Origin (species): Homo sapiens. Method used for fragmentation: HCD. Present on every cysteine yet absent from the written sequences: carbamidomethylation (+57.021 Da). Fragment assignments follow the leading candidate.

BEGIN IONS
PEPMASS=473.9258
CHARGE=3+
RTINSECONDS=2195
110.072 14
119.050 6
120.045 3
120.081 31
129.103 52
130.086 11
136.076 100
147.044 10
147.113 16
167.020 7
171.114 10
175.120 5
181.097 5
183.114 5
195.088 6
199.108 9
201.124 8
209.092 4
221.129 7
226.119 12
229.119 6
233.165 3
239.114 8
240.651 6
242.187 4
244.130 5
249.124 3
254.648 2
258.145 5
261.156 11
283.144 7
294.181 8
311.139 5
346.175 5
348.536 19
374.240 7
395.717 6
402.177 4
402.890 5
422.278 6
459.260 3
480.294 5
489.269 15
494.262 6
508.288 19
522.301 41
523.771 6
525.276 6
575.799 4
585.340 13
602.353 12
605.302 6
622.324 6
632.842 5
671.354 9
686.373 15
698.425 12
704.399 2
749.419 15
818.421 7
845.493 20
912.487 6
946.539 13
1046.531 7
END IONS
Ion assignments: {"immonium H": 110.07, "immonium F": 120.08, "y1-H2O": 129.10, "y1-NH3": 130.09, "immonium Y": 136.08, "y1": 147.11, "internal-ID-CO": 201.12, "internal-ID": 229.12, "internal-TH": 239.11, "y2-NH3": 244.13, "b4(2+)": 254.65, "y2": 261.16, "internal-YF-CO": 283.14, "internal-YF": 311.14, "y3": 374.24, "internal-THY": 402.18, "y4": 489.27, "b8(2+)": 523.77, "y8(2+)": 525.28, "y9(2+)": 575.80, "y5": 602.35, "b5": 671.35, "y6": 749.42, "b6": 818.42, "y7": 912.49, "b8": 1046.53}
Proposed peptide: RITHYFIDLNK (confidence 90%)
Mods: none; Precursor mass error: -8.1 ppm; Share of listed intensity explained: 54%; Bond coverage: 9 of 10; Observed mass: 1418.756 Da